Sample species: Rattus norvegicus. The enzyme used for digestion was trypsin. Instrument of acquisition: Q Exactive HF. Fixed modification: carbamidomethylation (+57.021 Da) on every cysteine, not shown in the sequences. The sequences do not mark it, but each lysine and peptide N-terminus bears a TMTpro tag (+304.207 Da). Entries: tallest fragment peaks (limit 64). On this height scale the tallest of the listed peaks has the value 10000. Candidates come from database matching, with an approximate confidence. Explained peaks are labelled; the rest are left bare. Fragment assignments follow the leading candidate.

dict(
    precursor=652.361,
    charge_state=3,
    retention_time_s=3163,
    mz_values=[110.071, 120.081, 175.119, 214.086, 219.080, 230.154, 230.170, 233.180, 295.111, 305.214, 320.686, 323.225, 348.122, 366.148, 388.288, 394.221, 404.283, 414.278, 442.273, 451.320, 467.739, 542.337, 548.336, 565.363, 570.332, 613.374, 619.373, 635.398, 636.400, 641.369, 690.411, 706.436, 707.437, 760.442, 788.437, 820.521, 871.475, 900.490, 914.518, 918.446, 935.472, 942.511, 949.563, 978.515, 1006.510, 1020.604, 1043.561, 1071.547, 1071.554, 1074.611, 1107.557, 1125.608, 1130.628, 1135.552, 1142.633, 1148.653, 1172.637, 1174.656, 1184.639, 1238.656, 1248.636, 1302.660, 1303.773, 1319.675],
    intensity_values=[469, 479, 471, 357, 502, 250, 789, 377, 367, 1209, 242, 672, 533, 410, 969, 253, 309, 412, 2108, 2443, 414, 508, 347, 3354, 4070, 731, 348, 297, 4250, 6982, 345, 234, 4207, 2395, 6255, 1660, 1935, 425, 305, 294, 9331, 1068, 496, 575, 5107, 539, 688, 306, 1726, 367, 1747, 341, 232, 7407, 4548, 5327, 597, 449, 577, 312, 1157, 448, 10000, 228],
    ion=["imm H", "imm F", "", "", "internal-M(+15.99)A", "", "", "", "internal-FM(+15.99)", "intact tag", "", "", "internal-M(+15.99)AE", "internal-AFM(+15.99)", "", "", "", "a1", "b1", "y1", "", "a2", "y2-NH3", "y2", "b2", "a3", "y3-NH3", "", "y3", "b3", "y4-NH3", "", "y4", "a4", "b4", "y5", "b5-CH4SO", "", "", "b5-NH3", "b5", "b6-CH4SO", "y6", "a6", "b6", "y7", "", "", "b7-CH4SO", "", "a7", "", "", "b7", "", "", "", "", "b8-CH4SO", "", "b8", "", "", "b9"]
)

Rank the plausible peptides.
HQAFM(+15.99)AELAANK (prob. 0.99)

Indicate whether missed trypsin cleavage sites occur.
Zero.

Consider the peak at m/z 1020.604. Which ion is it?
m/z 1020.604 is due to y7, that is, the last 7 residues (AELAANK), charge 1+.